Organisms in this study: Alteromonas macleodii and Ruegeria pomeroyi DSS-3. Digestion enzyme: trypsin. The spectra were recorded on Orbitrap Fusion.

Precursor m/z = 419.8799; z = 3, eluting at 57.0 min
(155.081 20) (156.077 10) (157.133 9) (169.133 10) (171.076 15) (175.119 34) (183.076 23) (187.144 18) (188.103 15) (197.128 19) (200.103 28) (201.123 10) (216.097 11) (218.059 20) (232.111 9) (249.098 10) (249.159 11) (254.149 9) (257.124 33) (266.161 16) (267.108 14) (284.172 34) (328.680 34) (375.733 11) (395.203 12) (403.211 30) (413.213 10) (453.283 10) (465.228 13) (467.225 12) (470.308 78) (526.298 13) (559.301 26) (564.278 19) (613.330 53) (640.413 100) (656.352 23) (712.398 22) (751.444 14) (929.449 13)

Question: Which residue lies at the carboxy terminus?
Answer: K = lysine.

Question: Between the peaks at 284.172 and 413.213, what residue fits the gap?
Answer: The residue matching the gap of 129.041 is glutamate (E), residue mass 129.043.

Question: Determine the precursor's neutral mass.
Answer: Neutral mass: 1256.618 Da; formula: (m/z − 1.00728) × 3.

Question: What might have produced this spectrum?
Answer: NTLGC[+57.0215]VSLEHK (0.99)

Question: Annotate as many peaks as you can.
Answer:
- 188.103: a2
- 216.097: b2
- 266.161: y2-H2O
- 284.172: y2
- 395.203: y3-H2O
- 413.213: y3
- 465.228: y8²⁺
- 467.225: internal SLEH
- 526.298: y4
- 613.330: y5
- 712.398: y6
- 929.449: y8

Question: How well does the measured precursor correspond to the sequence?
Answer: The calculated m/z equals 419.8801; accordingly, the error equals -0.4 ppm.

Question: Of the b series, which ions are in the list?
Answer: b2.